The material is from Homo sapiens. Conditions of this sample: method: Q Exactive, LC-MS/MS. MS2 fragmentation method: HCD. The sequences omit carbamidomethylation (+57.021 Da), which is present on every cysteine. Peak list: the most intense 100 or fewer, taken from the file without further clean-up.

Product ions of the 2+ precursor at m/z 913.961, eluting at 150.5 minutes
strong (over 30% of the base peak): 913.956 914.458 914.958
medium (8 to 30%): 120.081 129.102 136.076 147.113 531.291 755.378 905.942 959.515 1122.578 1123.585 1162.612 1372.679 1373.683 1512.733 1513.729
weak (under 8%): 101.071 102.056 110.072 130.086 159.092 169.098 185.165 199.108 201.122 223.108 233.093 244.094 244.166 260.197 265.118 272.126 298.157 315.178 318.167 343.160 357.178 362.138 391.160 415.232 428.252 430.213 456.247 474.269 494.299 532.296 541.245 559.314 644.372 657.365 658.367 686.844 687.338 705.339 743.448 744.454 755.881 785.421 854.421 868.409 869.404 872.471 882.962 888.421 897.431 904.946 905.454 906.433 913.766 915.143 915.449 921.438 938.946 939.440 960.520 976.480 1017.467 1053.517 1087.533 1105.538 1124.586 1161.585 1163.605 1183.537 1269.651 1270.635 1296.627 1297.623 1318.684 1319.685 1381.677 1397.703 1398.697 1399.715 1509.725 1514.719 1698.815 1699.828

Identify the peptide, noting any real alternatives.
KWDQFYSEVLGRPTT
Confidence: firm
Lower-ranked matches: n/a

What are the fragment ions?
914.458	precursor++ 13C
913.956	precursor++
914.958	precursor++ 13C2
136.076	immonium Y
1122.578	y10
1512.733	y13
959.515	y9
1513.729	y13 13C
531.291	y5
120.081	immonium F
1123.585	y10 13C
755.378	b12++
644.372	y6
905.454	precursor-NH3++
1269.651	y11
1397.703	y12
159.092	immonium W
430.213	b3
960.520	y9 13C
298.157	b2-NH3
1699.828	y14 13C
743.448	y7
1398.697	y12 13C
101.071	immonium Q
199.108	internal PT
318.167	y3
755.881	b12++ 13C
1698.815	y14
315.178	b2
904.946	precursor-H2O++
687.338	b5-H2O
1105.538	y10-NH3
1183.537	b9
872.471	y8
869.404	b6 13C
244.094	internal DQ
868.409	b6
102.056	y1-H2O
541.245	b4-NH3
854.421	b14++
532.296	y5 13C
1297.623	b10 13C
391.160	internal DQF
705.339	b5
1124.586	y10 13C2
474.269	y4
1296.627	b10
1509.725	b12
744.454	y7 13C

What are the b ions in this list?
b2, b3, b5, b6, b9, b10, b12 and b14.

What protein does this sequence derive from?
UDP-glucuronosyltransferase 2B10 (UGT2B10, P36537), residues 230 to 244; the same sequence is also encoded elsewhere (other genes: 6).

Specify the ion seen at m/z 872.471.
m/z 872.471 is due to y8, that is, the last 8 residues (EVLGRPTT), charge 1+.

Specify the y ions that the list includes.
y3, y4, y5, y6, y7, y8, y9, y10, y11, y12, y13 and y14.